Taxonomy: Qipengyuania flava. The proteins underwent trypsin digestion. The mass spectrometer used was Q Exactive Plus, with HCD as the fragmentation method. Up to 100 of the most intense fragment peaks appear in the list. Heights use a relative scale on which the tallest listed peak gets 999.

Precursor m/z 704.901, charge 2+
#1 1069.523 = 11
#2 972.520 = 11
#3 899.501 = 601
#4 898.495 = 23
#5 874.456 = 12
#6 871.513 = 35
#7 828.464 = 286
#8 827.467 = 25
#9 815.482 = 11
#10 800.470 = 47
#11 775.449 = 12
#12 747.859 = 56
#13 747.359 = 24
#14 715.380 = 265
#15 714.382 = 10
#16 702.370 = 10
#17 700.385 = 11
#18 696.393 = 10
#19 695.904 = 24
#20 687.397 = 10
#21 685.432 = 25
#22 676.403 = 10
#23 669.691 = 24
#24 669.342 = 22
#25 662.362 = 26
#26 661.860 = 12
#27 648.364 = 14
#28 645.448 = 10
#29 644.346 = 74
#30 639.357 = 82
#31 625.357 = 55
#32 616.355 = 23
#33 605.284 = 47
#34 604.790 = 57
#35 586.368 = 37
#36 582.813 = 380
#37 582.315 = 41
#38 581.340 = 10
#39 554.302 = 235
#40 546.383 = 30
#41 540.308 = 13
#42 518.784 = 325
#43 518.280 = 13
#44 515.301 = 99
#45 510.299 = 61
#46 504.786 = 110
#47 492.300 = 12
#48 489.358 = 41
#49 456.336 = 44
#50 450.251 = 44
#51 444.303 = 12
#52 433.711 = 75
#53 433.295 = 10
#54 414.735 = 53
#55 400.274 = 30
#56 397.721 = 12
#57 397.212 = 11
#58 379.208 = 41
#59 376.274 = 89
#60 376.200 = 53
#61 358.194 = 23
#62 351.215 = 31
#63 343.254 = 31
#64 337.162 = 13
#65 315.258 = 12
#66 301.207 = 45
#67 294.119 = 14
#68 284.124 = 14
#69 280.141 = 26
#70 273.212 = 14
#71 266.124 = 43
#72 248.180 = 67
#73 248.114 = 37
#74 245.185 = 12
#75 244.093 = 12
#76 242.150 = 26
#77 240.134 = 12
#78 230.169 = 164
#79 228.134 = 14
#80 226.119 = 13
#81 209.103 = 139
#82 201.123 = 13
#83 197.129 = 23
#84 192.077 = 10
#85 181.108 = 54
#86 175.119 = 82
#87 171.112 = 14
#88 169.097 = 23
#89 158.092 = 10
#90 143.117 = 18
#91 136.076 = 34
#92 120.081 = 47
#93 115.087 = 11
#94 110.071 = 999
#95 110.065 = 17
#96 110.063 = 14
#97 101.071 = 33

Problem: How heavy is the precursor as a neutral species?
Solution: 1407.787 Da, found by subtracting 1.00728 from the m/z and multiplying the difference by 2.

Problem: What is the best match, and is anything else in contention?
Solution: (tmt)-AVDEALAHAGLI
Conf.: 0.99

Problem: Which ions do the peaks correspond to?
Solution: 245.19: y2 | 510.30: y5 | 581.34: y6 | 301.21: b1 | 400.27: b2 | 515.30: b3 | 644.35: b4 | 715.38: b5 | 828.46: b6 | 899.50: b7 | 518.78: b8^2 | 554.30: b9^2 | 582.81: b10^2 | 639.36: b11^2 | 273.21: a1 | 800.47: a6 | 696.39: precursor-17^2 | 143.12: internal-GL-28 | 171.11: internal-GL | 181.11: internal-AH-28 | 209.10: internal-AH | 242.15: internal-AGL | 266.12: internal-HAG | 280.14: internal-AHA | 337.16: internal-AHAG | 379.21: internal-HAGL | 110.07: imm. H | 230.17: whole tag

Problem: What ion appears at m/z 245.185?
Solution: m/z 245.185 is labelled y2, which refers to the last 2 residues (LI), charge 1+.

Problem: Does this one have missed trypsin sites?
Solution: No missed sites.

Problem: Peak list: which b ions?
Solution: b1, b2, b3, b4, b5, b6, b7, b8, b9, b10 and b11.

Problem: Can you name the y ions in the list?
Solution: y2, y5 and y6.